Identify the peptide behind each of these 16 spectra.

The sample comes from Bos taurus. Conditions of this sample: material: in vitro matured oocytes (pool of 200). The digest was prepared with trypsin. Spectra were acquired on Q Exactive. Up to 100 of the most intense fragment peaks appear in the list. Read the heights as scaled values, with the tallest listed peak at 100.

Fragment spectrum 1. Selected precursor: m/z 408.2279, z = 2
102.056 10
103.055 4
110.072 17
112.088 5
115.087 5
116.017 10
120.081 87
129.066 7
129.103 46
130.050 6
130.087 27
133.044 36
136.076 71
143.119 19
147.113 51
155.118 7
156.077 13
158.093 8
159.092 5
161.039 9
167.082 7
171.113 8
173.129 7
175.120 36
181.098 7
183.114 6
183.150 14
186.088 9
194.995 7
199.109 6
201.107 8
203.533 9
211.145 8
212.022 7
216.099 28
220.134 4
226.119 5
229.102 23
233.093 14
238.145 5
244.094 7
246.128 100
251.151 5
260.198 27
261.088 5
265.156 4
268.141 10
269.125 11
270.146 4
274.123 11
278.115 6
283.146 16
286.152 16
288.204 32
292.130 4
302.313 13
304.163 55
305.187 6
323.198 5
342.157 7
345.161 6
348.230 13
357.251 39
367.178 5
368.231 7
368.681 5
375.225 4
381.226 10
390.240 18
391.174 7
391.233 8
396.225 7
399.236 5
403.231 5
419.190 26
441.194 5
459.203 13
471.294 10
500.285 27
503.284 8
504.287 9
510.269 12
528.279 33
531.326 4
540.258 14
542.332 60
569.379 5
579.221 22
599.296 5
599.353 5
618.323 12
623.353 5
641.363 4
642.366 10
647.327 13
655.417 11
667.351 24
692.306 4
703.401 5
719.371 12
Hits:
1. C(+57.02)IANPIK (secure, 99%)
Matched peaks:
129.103 → y1-H2O
130.087 → y1-NH3
133.044 → a1
147.113 → y1
246.128 → a2
260.198 → y2
274.123 → b2
345.161 → b3
357.251 → y3
396.225 → int IANP
441.194 → b4-H2O
459.203 → b4
471.294 → y4
542.332 → y5
655.417 → y6

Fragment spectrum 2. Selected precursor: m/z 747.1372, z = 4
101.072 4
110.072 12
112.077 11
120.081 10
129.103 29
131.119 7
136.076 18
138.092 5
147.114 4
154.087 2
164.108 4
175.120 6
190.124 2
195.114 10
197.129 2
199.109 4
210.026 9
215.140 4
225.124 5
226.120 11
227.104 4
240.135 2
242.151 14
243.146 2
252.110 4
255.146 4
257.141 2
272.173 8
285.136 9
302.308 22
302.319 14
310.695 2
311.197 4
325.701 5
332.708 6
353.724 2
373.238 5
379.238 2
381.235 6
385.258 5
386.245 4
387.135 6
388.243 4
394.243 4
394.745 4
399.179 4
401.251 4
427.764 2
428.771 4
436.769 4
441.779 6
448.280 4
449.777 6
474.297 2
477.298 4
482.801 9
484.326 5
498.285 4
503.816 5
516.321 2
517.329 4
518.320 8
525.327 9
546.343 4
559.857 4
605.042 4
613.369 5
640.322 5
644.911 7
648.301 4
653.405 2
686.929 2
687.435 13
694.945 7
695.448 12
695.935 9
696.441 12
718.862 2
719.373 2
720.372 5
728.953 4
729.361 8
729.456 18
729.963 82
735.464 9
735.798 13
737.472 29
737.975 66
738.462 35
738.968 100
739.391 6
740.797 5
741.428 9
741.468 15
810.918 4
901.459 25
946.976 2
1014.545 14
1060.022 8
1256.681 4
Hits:
1. LQFHNVKPEC(+57.02)LEAYNKIC(+57.02)QEVLPR (secure, 99%)
Matched peaks:
101.072 → immonium Q
110.072 → immonium H
120.081 → immonium F
136.076 → immonium Y
175.120 → y1
225.124 → b2-NH3
242.151 → b2
255.146 → y2-NH3
272.173 → y2
385.258 → y3
484.326 → y4
613.369 → y5
640.322 → b5
718.862 → y23^4
739.391 → b6
741.428 → y6
901.459 → y7
946.976 → y15^2
1014.545 → y8
1060.022 → y17^2
1256.681 → y10

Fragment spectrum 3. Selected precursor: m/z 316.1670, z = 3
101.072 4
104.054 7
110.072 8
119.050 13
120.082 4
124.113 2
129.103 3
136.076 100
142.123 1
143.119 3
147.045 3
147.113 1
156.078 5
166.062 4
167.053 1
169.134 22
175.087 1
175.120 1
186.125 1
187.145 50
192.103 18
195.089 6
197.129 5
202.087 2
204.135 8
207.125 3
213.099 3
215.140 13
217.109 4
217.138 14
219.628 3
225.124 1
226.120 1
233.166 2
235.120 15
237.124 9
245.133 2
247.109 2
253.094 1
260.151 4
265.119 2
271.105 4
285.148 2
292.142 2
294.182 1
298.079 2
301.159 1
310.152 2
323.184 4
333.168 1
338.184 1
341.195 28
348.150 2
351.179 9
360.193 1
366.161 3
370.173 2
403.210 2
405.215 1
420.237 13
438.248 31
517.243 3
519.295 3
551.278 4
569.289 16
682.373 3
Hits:
1. YTLMPHGK (secure, 99%)
Matched peaks:
104.054 → immonium M
110.072 → immonium H
129.103 → y1-H2O
136.076 → immonium Y
147.113 → y1
186.125 → y2-H2O
187.145 → int TL-CO
195.089 → int HG
197.129 → int TL-H2O
204.135 → y2
207.125 → int PH-CO
215.140 → int TL
217.138 → int LM-CO
219.628 → y4^2
235.120 → int PH
237.124 → a2
245.133 → int LM
247.109 → b2-H2O
265.119 → b2
285.148 → y5^2
292.142 → int PHG
323.184 → y3-H2O
341.195 → y3
360.193 → b3-H2O
366.161 → int MPH
420.237 → y4-H2O
438.248 → y4
569.289 → y5
682.373 → y6

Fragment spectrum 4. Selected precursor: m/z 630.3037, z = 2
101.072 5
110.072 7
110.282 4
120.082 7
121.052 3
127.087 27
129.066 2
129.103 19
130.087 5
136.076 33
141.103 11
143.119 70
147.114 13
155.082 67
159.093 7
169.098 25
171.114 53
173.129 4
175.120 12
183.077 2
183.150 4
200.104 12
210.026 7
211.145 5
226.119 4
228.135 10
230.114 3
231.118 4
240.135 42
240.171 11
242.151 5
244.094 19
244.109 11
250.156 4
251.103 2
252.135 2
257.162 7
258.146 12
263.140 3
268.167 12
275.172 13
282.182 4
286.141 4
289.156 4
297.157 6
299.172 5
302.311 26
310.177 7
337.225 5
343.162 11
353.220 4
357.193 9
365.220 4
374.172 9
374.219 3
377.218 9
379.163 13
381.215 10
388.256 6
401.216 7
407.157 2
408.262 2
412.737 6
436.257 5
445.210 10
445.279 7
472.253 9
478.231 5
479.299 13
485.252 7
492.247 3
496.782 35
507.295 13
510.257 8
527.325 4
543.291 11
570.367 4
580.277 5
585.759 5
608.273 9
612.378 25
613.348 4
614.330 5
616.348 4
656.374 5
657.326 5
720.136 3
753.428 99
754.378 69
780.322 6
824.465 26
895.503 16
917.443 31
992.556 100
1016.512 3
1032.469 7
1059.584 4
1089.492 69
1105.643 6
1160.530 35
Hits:
1. VAGDYPFEAYK (secure, 99%)
Matched peaks:
120.082 → immonium F
129.103 → y1-H2O
130.087 → y1-NH3
136.076 → immonium Y
143.119 → a2
147.114 → y1
171.114 → b2
228.135 → b3
244.094 → int AGD
310.177 → y2
343.162 → b4
374.172 → int PFE
381.215 → y3
407.157 → int AGDY
445.210 → int PFEA
492.247 → y4-H2O
510.257 → y4
608.273 → int PFEAY
657.326 → y5
754.378 → y6
917.443 → y7
1032.469 → y8
1089.492 → y9
1160.530 → y10

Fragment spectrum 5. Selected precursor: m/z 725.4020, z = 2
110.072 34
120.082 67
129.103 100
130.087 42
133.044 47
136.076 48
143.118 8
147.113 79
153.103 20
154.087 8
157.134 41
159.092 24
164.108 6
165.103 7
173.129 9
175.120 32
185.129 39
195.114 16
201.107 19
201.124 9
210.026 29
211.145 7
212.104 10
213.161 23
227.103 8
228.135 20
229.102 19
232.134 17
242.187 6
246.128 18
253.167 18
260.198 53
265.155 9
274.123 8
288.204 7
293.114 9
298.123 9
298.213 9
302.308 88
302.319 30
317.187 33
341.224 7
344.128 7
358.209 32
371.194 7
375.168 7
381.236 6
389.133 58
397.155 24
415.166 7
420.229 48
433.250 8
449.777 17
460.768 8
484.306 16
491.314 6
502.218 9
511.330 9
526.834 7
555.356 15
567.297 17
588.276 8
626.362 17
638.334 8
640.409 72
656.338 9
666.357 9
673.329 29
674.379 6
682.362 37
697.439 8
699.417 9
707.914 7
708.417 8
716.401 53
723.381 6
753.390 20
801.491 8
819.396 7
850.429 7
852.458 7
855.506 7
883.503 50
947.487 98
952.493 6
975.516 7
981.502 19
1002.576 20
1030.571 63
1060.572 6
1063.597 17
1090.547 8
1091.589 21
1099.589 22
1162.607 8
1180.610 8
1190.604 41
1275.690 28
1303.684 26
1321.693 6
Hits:
1. IRDLQVSAFC(+57.02)LK (secure, 99%)
Matched peaks:
120.082 → immonium F
129.103 → y1-H2O
130.087 → y1-NH3
133.044 → immonium C(cam)
147.113 → y1
242.187 → y2-H2O
253.167 → b2-NH3
260.198 → y2
420.229 → y3
433.250 → b8-H2O^2
567.297 → y4
626.362 → b5
638.334 → y5
716.401 → prec-H2O^2
855.506 → a8
883.503 → b8
952.493 → y8
1002.576 → a9
1030.571 → b9
1162.607 → a10
1180.610 → y10
1190.604 → b10
1275.690 → a11
1303.684 → b11

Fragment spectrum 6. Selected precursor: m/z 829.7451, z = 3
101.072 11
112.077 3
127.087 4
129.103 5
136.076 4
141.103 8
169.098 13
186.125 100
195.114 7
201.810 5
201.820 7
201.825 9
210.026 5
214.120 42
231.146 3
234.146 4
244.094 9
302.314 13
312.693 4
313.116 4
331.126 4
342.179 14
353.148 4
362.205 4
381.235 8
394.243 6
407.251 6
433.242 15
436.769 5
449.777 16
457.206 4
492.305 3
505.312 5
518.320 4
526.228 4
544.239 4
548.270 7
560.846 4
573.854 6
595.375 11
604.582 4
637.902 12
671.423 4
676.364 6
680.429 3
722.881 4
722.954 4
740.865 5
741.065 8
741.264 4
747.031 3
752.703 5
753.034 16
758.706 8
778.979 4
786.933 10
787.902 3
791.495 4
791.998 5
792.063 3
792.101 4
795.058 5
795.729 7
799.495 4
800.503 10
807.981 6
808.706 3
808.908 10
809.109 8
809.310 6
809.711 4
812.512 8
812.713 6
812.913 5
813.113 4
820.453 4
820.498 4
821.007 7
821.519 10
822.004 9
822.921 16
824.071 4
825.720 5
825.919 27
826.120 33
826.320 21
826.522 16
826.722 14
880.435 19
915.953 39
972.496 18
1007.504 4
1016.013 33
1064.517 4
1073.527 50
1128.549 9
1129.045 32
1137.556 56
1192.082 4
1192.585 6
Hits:
1. NVQDSIADAEQRGENALKDAQSK (secure, 99%)
Matched peaks:
101.072 → immonium Q
129.103 → y1-H2O
186.125 → a2
214.120 → b2
234.146 → y2
244.094 → int QD
313.116 → int QDS-H2O
331.126 → int QDS
342.179 → b3
362.205 → y3
433.242 → y4
457.206 → b4
526.228 → b5-H2O
544.239 → b5
548.270 → y5
676.364 → y6
722.881 → y13^2
758.706 → y21^3
822.921 → y15^2
824.071 → prec-NH3^3
880.435 → y16^2
915.953 → y17^2
972.496 → y18^2
1007.504 → y19-NH3^2
1016.013 → y19^2
1064.517 → y20-H2O^2
1073.527 → y20^2
1128.549 → y21-H2O^2
1129.045 → y21-NH3^2
1137.556 → y21^2

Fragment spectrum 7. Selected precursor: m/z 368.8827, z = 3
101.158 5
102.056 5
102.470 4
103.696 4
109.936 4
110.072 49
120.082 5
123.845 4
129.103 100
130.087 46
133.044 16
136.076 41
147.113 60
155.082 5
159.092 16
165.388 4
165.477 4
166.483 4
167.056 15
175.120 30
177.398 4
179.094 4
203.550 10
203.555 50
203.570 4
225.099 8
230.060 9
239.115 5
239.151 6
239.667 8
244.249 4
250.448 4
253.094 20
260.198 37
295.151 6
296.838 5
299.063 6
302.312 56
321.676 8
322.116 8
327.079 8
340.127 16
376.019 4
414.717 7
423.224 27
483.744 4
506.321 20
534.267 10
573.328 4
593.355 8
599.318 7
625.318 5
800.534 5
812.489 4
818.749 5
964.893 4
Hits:
1. VRLHSHDIK (probable, 95%)
Matched peaks:
110.072 → immonium H
129.103 → y1-H2O
130.087 → y1-NH3
147.113 → y1
239.151 → b2-NH3
260.198 → y2
322.116 → int SHD-H2O
340.127 → int SHD
423.224 → b7^2
506.321 → b4
593.355 → b5
599.318 → y5

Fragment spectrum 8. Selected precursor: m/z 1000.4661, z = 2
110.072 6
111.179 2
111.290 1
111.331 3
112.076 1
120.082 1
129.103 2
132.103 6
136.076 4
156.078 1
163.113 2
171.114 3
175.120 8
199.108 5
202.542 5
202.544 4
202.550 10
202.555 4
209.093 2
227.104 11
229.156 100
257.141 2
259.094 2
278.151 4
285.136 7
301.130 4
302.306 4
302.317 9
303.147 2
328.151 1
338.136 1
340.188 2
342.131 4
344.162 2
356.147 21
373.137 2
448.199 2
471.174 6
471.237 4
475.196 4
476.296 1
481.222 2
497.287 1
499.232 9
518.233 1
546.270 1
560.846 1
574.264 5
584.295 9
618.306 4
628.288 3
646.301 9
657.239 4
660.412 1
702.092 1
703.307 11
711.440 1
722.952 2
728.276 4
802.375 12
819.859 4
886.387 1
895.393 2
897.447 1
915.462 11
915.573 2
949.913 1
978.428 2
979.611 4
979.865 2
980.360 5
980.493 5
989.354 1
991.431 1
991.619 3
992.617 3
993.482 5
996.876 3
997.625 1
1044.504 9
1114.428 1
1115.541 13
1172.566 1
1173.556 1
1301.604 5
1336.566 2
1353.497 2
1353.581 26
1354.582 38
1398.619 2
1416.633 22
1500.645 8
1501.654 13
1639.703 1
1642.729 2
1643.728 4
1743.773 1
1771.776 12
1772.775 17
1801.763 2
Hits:
1. SYSHVEVLEAGEDPEEPL (secure, 99%)
Matched peaks:
110.072 → immonium H
132.103 → y1
136.076 → immonium Y
199.108 → int PE-CO
209.093 → int PE-H2O
227.104 → int PE
229.156 → y2
259.094 → int EE
338.136 → b3
340.188 → y3-H2O
342.131 → int EDP
356.147 → int PEE
373.137 → int AGED
471.174 → int EDPE
475.196 → b4
546.270 → a5
574.264 → b5
584.295 → y5
703.307 → b6
802.375 → b7
886.387 → b16^2
897.447 → b8-H2O
915.462 → b8
1044.504 → b9
1115.541 → b10
1172.566 → b11
1301.604 → b12
1398.619 → b13-H2O
1416.633 → b13
1642.729 → b15
1743.773 → a16
1771.776 → b16
1772.775 → b16+i

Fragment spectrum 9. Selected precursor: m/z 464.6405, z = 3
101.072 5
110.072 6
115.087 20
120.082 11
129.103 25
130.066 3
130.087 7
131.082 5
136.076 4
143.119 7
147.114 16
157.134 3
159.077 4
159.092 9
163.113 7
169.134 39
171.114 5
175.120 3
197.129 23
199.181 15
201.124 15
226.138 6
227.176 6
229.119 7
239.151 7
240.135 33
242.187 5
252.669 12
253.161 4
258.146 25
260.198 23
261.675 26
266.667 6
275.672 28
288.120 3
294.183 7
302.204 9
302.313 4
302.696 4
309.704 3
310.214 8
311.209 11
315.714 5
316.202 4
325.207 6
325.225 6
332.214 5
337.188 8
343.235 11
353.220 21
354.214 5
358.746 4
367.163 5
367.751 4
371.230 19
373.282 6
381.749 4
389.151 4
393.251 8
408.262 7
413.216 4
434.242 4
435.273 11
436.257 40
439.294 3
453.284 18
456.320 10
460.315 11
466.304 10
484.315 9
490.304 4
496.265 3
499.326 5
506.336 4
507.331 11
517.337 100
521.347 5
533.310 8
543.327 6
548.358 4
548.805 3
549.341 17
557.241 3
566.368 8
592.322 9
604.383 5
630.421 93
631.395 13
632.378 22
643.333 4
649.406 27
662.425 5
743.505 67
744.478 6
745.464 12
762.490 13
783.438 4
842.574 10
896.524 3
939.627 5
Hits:
1. QKPVPVLLGSLLK (secure, 99%)
Matched peaks:
101.072 → a1
129.103 → y1-H2O
130.087 → y1-NH3
143.119 → int LG-CO
147.114 → y1
169.134 → int PV-CO
171.114 → int LG
197.129 → int PV
199.181 → int LL-CO
201.124 → int SL
227.176 → int LL
239.151 → b2-H2O
240.135 → b2-NH3
242.187 → y2-H2O
258.146 → int LGS
260.198 → y2
266.667 → b5-H2O^2
275.672 → b5^2
294.183 → int PVP
310.214 → int PVL
315.714 → y6^2
316.202 → b6-H2O^2
325.207 → b6^2
325.225 → int KPV
337.188 → b3-NH3
354.214 → b3
371.230 → int LLGS
373.282 → y3
381.749 → b7^2
393.251 → int PVPV
435.273 → b4-H2O
436.257 → b4-NH3
453.284 → b4
460.315 → y4
499.326 → y5-H2O
506.336 → int PVPVL
517.337 → y5
533.310 → b5-NH3
630.421 → y6
631.395 → b6-H2O
632.378 → b6-NH3
649.406 → b6
743.505 → y7
744.478 → b7-H2O
745.464 → b7-NH3
762.490 → b7
842.574 → y8
939.627 → y9

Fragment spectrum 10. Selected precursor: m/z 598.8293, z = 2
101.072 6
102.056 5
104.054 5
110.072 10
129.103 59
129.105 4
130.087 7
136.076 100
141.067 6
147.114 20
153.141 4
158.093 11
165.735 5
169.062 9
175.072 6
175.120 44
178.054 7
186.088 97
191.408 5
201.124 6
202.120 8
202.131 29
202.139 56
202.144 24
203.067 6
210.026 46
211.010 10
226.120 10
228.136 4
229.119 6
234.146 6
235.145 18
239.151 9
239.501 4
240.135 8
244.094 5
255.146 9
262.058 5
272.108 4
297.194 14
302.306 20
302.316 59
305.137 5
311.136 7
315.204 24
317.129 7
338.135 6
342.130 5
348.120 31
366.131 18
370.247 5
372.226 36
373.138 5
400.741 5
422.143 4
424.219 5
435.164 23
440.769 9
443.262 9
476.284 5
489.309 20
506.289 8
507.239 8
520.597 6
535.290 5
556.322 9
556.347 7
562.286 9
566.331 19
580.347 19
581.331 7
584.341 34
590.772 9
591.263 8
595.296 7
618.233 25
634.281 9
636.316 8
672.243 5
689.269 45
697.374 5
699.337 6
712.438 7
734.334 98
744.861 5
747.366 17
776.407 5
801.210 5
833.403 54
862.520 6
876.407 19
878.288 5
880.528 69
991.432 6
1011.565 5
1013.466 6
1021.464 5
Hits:
1. ANMPAKPTAPAK (secure, 99%)
Matched peaks:
104.054 → immonium M
129.103 → y1-H2O
130.087 → y1-NH3
147.114 → y1
158.093 → a2
169.062 → b2-NH3
186.088 → b2
201.124 → y2-NH3
240.135 → int APA
297.194 → y3-H2O
315.204 → y3
317.129 → b3
440.769 → y9^2
506.289 → y10^2
566.331 → y6-H2O
584.341 → y6
712.438 → y7
862.520 → y9-H2O
880.528 → y9
1011.565 → y10

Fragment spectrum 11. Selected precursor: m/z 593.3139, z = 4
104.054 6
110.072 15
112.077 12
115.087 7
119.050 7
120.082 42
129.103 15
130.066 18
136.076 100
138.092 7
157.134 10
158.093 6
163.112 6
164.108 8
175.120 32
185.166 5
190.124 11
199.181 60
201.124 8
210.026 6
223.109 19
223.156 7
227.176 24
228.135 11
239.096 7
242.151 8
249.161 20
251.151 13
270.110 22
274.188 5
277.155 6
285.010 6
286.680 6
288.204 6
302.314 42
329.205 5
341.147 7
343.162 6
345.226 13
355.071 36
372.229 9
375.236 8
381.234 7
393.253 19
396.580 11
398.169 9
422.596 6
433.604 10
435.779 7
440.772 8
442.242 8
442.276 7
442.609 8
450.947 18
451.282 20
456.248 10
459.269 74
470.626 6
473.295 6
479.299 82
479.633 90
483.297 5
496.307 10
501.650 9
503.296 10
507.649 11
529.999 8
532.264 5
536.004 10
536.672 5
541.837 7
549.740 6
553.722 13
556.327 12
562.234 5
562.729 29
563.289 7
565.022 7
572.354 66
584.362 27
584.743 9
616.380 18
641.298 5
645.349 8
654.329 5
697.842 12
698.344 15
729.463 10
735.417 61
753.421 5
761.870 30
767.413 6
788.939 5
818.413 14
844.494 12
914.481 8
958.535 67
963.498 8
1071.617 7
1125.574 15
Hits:
1. HLQDKFDIQPGDAGLYINGLR (secure, 99%)
Matched peaks:
110.072 → immonium H
120.082 → immonium F
136.076 → immonium Y
158.093 → y1-NH3
175.120 → y1
223.156 → a2
242.151 → int AGL
251.151 → b2
270.110 → int PGD
286.680 → y5^2
288.204 → y2
341.147 → int PGDA
345.226 → y3
398.169 → int QPGD
442.242 → y4-NH3
459.269 → y4
563.289 → b9^2
572.354 → y5
697.842 → b12^2
698.344 → b12^2+i
735.417 → y6
761.870 → b14^2
818.413 → b15^2
1125.574 → b9

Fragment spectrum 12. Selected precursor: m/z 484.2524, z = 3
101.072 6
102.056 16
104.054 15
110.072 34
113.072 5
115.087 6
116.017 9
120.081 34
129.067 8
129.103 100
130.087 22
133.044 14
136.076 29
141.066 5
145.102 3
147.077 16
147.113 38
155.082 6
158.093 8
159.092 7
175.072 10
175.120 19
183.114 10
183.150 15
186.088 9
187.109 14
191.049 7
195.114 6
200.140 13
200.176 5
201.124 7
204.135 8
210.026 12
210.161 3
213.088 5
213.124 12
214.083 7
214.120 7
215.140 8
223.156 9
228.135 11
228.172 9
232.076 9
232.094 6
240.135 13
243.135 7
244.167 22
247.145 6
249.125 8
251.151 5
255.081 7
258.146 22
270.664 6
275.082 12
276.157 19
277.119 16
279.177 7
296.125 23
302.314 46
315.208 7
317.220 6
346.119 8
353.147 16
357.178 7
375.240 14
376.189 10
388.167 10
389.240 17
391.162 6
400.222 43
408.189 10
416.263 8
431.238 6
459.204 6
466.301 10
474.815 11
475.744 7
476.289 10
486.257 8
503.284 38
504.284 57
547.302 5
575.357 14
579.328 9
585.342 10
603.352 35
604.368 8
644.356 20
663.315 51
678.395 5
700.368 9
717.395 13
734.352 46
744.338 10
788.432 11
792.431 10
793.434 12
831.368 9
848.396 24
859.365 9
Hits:
1. KVFEVNAC(+57.02)NLEK (secure, 99%)
Matched peaks:
102.056 → immonium E
120.081 → immonium F
129.103 → y1-H2O
130.087 → y1-NH3
133.044 → immonium C(cam)
147.113 → y1
200.176 → a2
210.161 → b2-H2O
228.172 → b2
258.146 → y2-H2O
276.157 → y2
346.119 → int NAC(+57.02)
357.178 → int NLE
375.240 → b3
376.189 → int VFE
388.167 → int C(+57.02)NL
389.240 → y3
459.204 → int AC(+57.02)NL
476.289 → a4
486.257 → y4-NH3
503.284 → y4
504.284 → b4
575.357 → a5
585.342 → b5-H2O
603.352 → b5
663.315 → y5
700.368 → b6-NH3
717.395 → b6
734.352 → y6
788.432 → b7
831.368 → y7-NH3
848.396 → y7

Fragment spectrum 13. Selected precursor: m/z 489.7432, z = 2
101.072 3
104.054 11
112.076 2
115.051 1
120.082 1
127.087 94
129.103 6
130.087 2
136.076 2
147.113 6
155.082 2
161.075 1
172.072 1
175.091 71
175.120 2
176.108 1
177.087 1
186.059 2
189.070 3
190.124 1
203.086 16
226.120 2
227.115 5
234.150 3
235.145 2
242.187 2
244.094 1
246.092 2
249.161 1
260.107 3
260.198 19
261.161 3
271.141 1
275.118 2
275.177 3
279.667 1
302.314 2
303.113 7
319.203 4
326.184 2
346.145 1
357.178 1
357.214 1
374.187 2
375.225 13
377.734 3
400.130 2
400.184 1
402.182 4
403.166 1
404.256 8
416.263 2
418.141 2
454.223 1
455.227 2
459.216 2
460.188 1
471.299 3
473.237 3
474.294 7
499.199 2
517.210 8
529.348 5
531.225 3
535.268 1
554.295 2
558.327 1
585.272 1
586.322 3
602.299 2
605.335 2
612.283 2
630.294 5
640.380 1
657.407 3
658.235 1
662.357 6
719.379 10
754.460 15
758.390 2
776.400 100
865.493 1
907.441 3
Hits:
1. AMGGGMVDLK (secure, 99%)
Matched peaks:
104.054 → immonium M
115.051 → int GG
129.103 → y1-H2O
130.087 → y1-NH3
147.113 → y1
161.075 → int MG-CO
172.072 → int GGG
175.091 → a2
189.070 → int MG
203.086 → b2
242.187 → y2-H2O
246.092 → int MGG
260.107 → b3
260.198 → y2
303.113 → int MGGG
346.145 → int MVD
357.214 → y3-H2O
375.225 → y3
403.166 → int GMVD
454.223 → y9^2
474.294 → y4
605.335 → y5
662.357 → y6
719.379 → y7
758.390 → y8-H2O
776.400 → y8
907.441 → y9

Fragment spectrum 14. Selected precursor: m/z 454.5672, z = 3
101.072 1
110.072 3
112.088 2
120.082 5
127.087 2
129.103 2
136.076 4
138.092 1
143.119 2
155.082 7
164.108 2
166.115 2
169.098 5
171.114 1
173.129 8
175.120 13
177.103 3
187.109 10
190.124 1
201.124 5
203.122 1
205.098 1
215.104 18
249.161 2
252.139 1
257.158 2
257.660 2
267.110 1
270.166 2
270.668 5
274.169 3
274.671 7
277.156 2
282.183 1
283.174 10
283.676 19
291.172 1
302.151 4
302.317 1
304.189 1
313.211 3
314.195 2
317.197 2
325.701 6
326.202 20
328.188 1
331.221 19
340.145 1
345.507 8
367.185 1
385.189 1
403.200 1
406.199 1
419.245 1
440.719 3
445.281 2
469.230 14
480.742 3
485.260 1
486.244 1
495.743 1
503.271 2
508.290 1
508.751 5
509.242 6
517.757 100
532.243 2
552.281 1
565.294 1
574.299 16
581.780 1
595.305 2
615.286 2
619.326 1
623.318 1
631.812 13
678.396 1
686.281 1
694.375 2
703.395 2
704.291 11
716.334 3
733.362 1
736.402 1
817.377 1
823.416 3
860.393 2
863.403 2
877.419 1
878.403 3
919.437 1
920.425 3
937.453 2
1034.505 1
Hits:
1. VDIPGFTEGDRR (secure, 99%)
Matched peaks:
112.088 → immonium R-NH3
120.082 → immonium F
127.087 → int PG-CO
155.082 → int PG
166.115 → y2^2
175.120 → y1
177.103 → int GF-CO
187.109 → a2
205.098 → int GF
215.104 → b2
252.139 → y4^2
302.151 → int PGF
313.211 → y2-H2O
314.195 → y2-NH3
328.188 → b3
331.221 → y2
345.507 → y9^3
367.185 → y6^2
403.200 → int PGFT
440.719 → y7^2
469.230 → y8^2
485.260 → y4-H2O
486.244 → y4-NH3
503.271 → y4
508.751 → y9-H2O^2
509.242 → y9-NH3^2
517.757 → y9^2
532.243 → int PGFTE
565.294 → y10-H2O^2
574.299 → y10^2
615.286 → y5-NH3
631.812 → y11^2
716.334 → y6-NH3
733.362 → y6
863.403 → y7-NH3
919.437 → y8-H2O
920.425 → y8-NH3
937.453 → y8
1034.505 → y9

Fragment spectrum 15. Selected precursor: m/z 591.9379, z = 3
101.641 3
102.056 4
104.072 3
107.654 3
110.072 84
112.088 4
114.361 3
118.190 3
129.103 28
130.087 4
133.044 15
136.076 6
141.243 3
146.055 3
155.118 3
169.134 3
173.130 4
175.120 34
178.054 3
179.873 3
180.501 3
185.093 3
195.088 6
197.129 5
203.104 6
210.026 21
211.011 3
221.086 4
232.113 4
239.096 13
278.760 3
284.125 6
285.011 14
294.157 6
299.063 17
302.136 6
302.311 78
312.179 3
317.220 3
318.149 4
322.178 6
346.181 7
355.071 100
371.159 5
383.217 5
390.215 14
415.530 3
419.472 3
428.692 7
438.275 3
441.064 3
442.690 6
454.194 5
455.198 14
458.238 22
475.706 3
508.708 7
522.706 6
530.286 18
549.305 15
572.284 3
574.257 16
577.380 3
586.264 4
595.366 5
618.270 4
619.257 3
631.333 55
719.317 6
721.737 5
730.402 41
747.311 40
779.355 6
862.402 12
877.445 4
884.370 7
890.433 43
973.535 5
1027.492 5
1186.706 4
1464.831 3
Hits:
1. RVSDC(+57.02)EHC(+57.02)VTFAHR (secure, 99%)
Matched peaks:
102.056 → immonium E
110.072 → immonium H
112.088 → immonium R-NH3
133.044 → immonium C(cam)
175.120 → y1
284.125 → int VSD-H2O
302.136 → int VSD
312.179 → y2
383.217 → y3
442.690 → b7^2
458.238 → b4
522.706 → b8^2
530.286 → y4
586.264 → prec-NH3^3
618.270 → b5
631.333 → y5
719.317 → a6
730.402 → y6
747.311 → b6
884.370 → b7
890.433 → y7
1027.492 → y8

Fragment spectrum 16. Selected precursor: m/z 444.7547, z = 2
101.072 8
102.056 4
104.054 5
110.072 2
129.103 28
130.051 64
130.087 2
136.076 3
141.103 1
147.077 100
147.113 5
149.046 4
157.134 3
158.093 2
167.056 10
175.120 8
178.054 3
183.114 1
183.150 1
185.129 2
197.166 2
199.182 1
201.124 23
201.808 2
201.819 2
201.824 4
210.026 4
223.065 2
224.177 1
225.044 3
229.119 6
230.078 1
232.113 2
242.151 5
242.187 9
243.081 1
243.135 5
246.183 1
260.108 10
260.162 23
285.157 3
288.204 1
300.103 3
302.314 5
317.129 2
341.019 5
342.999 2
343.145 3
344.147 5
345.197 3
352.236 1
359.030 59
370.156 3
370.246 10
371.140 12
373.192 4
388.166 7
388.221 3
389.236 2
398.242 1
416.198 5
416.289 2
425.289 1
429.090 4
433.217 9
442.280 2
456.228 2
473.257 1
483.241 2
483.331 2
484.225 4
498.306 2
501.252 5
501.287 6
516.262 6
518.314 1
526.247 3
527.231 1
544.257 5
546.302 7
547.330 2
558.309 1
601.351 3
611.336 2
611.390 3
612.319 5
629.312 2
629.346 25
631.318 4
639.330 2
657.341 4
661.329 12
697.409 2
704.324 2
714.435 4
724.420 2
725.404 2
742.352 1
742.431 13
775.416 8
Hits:
1. LKQMGALQ (secure, 99%)
Matched peaks:
101.072 → immonium Q
104.054 → immonium M
130.051 → y1-NH3
147.077 → y1
157.134 → int AL-CO
185.129 → int AL
224.177 → b2-H2O
232.113 → int QM-CO
242.151 → y2-H2O
242.187 → b2
243.135 → y2-NH3
260.108 → int QM
260.162 → y2
317.129 → int QMG
352.236 → b3-H2O
370.246 → b3
373.192 → int MGAL
388.166 → int QMGA
388.221 → y4
501.287 → b4
558.309 → b5
601.351 → a6
611.336 → b6-H2O
612.319 → b6-NH3
629.346 → b6
714.435 → a7
724.420 → b7-H2O
725.404 → b7-NH3
742.431 → b7
775.416 → y7